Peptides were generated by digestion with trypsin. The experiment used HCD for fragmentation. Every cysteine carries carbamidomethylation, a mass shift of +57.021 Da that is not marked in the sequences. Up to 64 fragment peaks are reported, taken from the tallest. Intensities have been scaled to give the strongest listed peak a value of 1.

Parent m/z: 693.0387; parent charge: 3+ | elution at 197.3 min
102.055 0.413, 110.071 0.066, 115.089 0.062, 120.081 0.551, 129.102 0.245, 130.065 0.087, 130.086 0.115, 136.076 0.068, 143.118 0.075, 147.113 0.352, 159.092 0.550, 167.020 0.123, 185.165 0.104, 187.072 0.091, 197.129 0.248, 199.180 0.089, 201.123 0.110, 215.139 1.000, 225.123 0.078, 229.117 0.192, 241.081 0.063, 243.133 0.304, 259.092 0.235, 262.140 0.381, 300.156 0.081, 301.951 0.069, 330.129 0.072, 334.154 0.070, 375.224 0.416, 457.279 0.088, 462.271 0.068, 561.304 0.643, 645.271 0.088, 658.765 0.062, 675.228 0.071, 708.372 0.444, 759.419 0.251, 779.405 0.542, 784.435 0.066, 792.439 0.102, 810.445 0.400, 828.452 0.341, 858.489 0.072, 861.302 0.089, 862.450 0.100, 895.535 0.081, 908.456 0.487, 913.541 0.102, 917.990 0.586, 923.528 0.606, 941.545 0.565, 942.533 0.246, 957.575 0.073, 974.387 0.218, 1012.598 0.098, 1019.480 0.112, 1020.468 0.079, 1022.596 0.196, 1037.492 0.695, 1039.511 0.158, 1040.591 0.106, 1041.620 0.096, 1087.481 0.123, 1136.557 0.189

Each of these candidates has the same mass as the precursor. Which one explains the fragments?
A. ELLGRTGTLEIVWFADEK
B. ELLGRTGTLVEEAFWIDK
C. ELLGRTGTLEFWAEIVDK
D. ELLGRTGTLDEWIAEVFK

Select B (ELLGRTGTLVEEAFWIDK). Matching the b and y ions to the spectrum gives 6 for A, 14 for B, 7 for C and 7 for D.

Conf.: 99%
Ions assigned: 102.055 is a_1, 120.081 is imm(F), 129.102 is y_1-H2O, 130.086 is y_1-NH3, 147.113 is y_1, 159.092 is imm(W), 201.123 is int(VE-CO), 215.139 is a_2, 225.123 is b_2-H2O, 229.117 is int(VE), 241.081 is int(EE-H2O), 243.133 is b_2, 259.092 is int(EE), 262.140 is y_2, 330.129 is int(EEA), 334.154 is int(FW), 375.224 is y_3, 462.271 is b_9-H2O++, 561.304 is y_4, 708.372 is y_5, 779.405 is y_6, 810.445 is b_8-H2O, 828.452 is b_8, 908.456 is y_7, 913.541 is a_9, 917.990 is y_16++, 923.528 is b_9-H2O, 941.545 is b_9, 1019.480 is y_8-H2O, 1020.468 is y_8-NH3, 1022.596 is b_10-H2O, 1037.492 is y_8, 1040.591 is b_10, 1136.557 is y_9